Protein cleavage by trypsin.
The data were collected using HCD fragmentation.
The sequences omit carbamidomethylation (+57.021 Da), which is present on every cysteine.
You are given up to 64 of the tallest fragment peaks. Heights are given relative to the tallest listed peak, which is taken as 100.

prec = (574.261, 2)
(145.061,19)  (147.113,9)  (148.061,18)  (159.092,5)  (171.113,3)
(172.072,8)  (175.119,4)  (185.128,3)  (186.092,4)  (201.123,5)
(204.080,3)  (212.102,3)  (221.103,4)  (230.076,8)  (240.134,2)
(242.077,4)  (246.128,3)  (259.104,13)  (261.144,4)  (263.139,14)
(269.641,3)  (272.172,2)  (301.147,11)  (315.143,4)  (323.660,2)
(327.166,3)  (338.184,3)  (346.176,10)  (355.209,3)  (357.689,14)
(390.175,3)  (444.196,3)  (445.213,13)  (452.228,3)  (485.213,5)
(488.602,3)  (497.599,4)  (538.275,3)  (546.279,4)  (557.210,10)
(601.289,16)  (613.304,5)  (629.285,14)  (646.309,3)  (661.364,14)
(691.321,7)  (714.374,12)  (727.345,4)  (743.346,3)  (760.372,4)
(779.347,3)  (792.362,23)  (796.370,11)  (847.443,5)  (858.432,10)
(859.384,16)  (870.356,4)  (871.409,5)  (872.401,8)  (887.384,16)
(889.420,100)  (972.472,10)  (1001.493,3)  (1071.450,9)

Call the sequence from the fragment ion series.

The 2+ precursor at m/z 574.261 corresponds to a neutral mass of 1146.507 Da.

With water plus a proton (19.018) as the starting point, the y ladder from the C-terminus reads:
y1 148.061: +129.043 = E
y2 261.144: +113.083 = L/I
y(n) 691.321: +430.177 = residues left unassigned
y(n) 792.362: +101.041 = T
y(n) 889.420: +97.058 = P
Delta (MH+ - last y): 258.09 = perhaps E + E

Starting from a proton (1.007), the b series reads from the N-terminus:
b2 145.061: +144.054 = a gap that fits G + S (order open)
b3 259.104: +114.043 = N
b(n) 613.304: +354.200 = residues left unassigned
b(n) 727.345: +114.041 = N
b(n) 887.384: +160.039 = C(+57.02)
From the last b ion up to MH+ less water: 242.12 = a gap that fits E + L/I, or K + N, or N + Q (order open)

Joining the ladders at b 613.304 and y 691.321: 156.10 = R

Sequence with mass gaps: [144.054]NPTRNCLE. L stands for leucine or isoleucine, which have the same mass.

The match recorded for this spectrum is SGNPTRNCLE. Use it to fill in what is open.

144.054 = SG (calculated 144.053)
The whole peptide comes to 1146.509 Da, against 1146.507 measured.

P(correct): 99%
Peaks accounted for:
y1 148.06
y2 261.14
y5 691.32
y6 792.36
y7 889.42
y7^2 445.21
b2 145.06
b3 259.10
b6 613.30
b7 727.35
b8 887.38
b8^2 444.20
y7-18 871.41
y7-17 872.40
b3-17 242.08
b8-17 870.36
a8 859.38
internal GN 172.07
internal NP 212.10
internal PTR 355.21
internal PTRNC 629.29